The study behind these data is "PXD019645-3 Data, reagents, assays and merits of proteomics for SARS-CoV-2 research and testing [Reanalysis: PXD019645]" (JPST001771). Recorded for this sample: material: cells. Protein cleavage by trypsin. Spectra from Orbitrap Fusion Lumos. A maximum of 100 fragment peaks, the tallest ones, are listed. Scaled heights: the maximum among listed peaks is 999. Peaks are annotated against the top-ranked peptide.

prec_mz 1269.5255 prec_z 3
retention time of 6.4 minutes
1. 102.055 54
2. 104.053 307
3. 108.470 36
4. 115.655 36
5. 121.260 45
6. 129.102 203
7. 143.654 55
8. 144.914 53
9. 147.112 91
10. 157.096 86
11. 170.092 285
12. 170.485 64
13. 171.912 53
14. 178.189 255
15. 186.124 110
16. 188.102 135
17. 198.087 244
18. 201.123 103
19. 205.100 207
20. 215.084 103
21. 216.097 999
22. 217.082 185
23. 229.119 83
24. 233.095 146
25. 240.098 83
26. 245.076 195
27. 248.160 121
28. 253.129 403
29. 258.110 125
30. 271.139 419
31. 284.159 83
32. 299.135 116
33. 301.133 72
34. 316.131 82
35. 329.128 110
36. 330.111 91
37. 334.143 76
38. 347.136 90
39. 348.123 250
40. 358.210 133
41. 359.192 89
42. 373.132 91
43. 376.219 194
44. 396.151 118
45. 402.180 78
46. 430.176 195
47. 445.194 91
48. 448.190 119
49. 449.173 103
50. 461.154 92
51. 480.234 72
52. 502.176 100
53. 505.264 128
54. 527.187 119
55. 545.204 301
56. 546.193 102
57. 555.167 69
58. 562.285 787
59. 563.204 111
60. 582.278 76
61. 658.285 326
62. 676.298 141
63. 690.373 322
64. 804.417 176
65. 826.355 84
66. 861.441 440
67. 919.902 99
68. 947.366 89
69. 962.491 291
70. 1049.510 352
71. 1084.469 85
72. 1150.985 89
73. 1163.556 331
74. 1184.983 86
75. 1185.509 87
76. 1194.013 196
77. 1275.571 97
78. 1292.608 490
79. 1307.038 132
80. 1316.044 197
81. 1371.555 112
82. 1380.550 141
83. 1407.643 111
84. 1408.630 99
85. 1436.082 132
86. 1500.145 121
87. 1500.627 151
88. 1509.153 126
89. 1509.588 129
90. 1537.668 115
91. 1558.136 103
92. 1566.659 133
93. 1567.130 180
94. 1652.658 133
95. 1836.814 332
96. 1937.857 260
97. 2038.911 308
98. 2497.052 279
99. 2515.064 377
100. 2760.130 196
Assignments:
mz,ion
147.112,y1
248.160,y2
376.219,y3
505.264,y4
562.285,y5
690.373,y6
804.417,y7
861.441,y8
962.491,y9
1049.510,y10
1163.556,y11
582.278,y11^2
1292.608,y12
1407.643,y13
826.355,y15^2
1836.814,y17
1937.857,y18
2038.911,y19
1084.469,y20^2
2515.064,y23
216.097,b3
347.136,b4
448.190,b5
563.204,b6
676.298,b7
129.102,y1-H2O
358.210,y3-H2O
359.192,y3-NH3
1275.571,y12-NH3
1184.983,y22-NH3^2
2497.052,y23-H2O
1307.038,y24-NH3^2
1371.555,y25-NH3^2
198.087,b3-H2O
329.128,b4-H2O
430.176,b5-H2O
545.204,b6-H2O
658.285,b7-H2O
188.102,a3
186.124,internal-GK
201.123,internal-DL-CO
205.100,internal-TM-CO
215.084,internal-TM-H2O
217.082,internal-TD
229.119,internal-DL
233.095,internal-TM
245.076,internal-DE
316.131,internal-TMT-H2O
330.111,internal-MTD-H2O
334.143,internal-TMT
348.123,internal-MTD
373.132,internal-DEQ
445.194,internal-TDLD
502.176,internal-DEQE
102.055,Imm-E
104.053,Imm-M
Assignment: GGTMTDLDEQEDESMETTGKDEDENSTGNKGEQTK
Confidence: 0.99
Also possible: none
Elemental formula: C147H236N42O72S2
Share of listed intensity explained: 68%
Bonds covered: 24 of 34
Observed mass: 3805.555 Da
Order not shown by the fragments: G1-T3, D8-D12, E13-M15, G19-K20, D21-E22